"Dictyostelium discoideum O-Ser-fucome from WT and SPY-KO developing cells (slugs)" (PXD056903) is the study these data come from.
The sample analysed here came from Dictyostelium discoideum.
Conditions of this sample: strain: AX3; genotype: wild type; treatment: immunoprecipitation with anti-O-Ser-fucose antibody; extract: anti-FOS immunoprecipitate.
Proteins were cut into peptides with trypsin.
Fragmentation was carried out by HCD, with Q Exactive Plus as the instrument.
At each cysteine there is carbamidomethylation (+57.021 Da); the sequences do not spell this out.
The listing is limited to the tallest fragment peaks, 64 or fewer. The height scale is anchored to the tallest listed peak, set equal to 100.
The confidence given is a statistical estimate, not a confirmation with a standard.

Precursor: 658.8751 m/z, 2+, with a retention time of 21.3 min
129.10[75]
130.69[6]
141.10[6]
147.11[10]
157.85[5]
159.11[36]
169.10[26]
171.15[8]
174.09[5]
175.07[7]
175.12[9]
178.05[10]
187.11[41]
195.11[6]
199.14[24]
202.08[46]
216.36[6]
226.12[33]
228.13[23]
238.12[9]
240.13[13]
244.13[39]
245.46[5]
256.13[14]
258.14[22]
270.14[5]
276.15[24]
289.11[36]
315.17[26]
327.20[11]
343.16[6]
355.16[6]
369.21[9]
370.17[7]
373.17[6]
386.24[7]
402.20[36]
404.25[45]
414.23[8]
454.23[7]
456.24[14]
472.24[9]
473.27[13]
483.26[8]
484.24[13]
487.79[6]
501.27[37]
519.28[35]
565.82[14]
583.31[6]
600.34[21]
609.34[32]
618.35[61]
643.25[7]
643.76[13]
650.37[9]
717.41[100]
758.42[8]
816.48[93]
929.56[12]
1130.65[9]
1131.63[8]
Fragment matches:
- y1, 147.11
- y2, 276.15
- y3, 404.25
- y4, 519.28
- y5, 618.35
- y6, 717.41
- y7, 816.48
- y8, 929.56
- y10, 1130.65
- y10++, 565.82
- y11++, 609.34
- b2, 187.11
- b5, 501.27
- b6, 600.34
- y1-H2O, 129.10
- y2-H2O, 258.14
- y3-H2O, 386.24
- b2-H2O, 169.10
- b3-H2O, 256.13
- b4-H2O, 370.17
- b5-H2O, 483.26
- b5-NH3, 484.24
- b6-NH3, 583.31
- a2, 159.11
- a5, 473.27
- internal VV-CO, 171.15
- internal SN-CO, 174.09
- internal SS, 175.07
- internal VV, 199.14
- internal SN, 202.08
- internal NL, 228.13
- internal DK, 244.13
- internal SSN, 289.11
- internal SNL, 315.17
- internal NLV, 327.20
- internal DKE-H2O, 355.16
- internal DKE, 373.17
- internal SSNL, 402.20
- internal SNLV, 414.23
- internal VDKE, 472.24
Call: VSSNLVVVDKEK (confidence 0.99)
Elemental formula: C57H101N15O20 | Calculated mass: 1315.7347 Da | Mass error: +0.7 ppm | Explained intensity: 84% | Protein: RCR-type E3 ubiquitin transferase (DDB_G0284853, Q54P29) | Stretches of unproven order: S3-N4